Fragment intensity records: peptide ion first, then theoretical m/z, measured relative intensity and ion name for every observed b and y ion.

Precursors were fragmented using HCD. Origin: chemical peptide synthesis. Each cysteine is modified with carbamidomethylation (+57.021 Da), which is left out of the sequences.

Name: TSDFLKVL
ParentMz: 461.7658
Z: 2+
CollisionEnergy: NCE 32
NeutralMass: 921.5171
mz | norm. int. | Annotation
--- | --- | ---
132.102 | 100 | y1
189.087 | 97 | b2
231.170 | 26 | y2
304.114 | 47 | b3
359.265 | 78 | y3
451.182 | 27 | b4
472.349 | 36 | y4
564.266 | 24 | b5
619.418 | 24 | y5
692.361 | 9 | b6
734.445 | 40 | y6
791.430 | 23 | b7
821.477 | 22 | y7

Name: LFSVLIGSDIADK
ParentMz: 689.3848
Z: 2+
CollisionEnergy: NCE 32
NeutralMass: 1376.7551
mz | norm. int. | Annotation
--- | --- | ---
147.113 | 17 | y1
261.160 | 48 | b2
262.140 | 12 | y2
333.177 | 22 | y3
348.192 | 27 | b3
446.261 | 21 | y4
447.260 | 22 | b4
466.258 | 2 | y9^2
560.344 | 8 | b5
648.320 | 14 | y6
705.341 | 100 | y7
818.425 | 72 | y8
931.509 | 55 | y9
932.509 | 29 | b9
1030.578 | 12 | y10
1117.610 | 43 | y11
1264.678 | 4 | y12

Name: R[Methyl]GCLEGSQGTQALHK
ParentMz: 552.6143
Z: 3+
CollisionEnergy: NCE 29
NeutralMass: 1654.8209
mz | norm. int. | Annotation
--- | --- | ---
147.113 | 16 | y1
194.592 | 4 | b3^2
251.134 | 1 | b4^2
284.172 | 26 | y2
298.679 | 2 | y5^2
315.655 | 20 | b5^2
344.166 | 16 | b6^2
349.203 | 10 | y6^2
377.714 | 18 | y7^2
387.682 | 16 | b7^2
388.176 | 31 | b3
397.256 | 11 | y3
441.743 | 8 | y8^2
451.711 | 2 | b8^2
468.293 | 19 | y4
480.222 | 16 | b9^2
485.259 | 9 | y9^2
501.260 | 60 | b4
513.770 | 12 | y10^2
530.746 | 6 | b10^2
594.775 | 2 | b11^2
596.352 | 18 | y5
630.303 | 80 | b5
687.324 | 66 | b6
697.399 | 18 | y6
754.421 | 100 | y7
774.356 | 46 | b7
882.479 | 15 | y8
902.415 | 15 | b8
959.436 | 8 | b9
969.511 | 5 | y9
1026.533 | 14 | y10
1060.484 | 4 | b10
1155.575 | 2 | y11
1372.664 | 1 | b13

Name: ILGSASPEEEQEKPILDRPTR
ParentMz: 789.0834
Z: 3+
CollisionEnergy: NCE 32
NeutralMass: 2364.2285
mz | norm. int. | Annotation
--- | --- | ---
175.119 | 3 | y1
227.175 | 17 | b2
265.164 | 3 | y4^2
284.197 | 5 | b3
371.229 | 1 | b4
373.219 | 6 | y3
484.288 | 3 | y8^2
529.320 | 16 | y4
548.335 | 3 | y9^2
612.857 | 1 | y10^2
676.886 | 5 | y11^2
741.407 | 7 | y12^2
805.928 | 9 | y13^2
870.450 | 4 | y14^2
918.976 | 57 | y15^2
962.492 | 28 | y16^2
967.568 | 4 | y8
998.011 | 17 | y17^2
1041.527 | 12 | y18^2
1070.037 | 100 | y19^2
1095.663 | 2 | y9
1126.579 | 15 | y20^2

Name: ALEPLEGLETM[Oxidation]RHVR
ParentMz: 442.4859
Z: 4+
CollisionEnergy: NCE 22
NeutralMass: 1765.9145
mz | norm. int. | Annotation
--- | --- | ---
185.128 | 34 | b2
314.171 | 8 | b3
372.198 | 9 | y9^3
408.219 | 6 | y6^2
411.224 | 8 | b4
472.740 | 22 | y7^2
485.258 | 100 | y12^3
524.308 | 9 | b5
528.272 | 15 | y13^3
529.282 | 8 | y8^2
557.793 | 81 | y9^2
622.314 | 43 | y10^2
678.856 | 18 | y11^2
710.372 | 3 | b7
727.383 | 9 | y12^2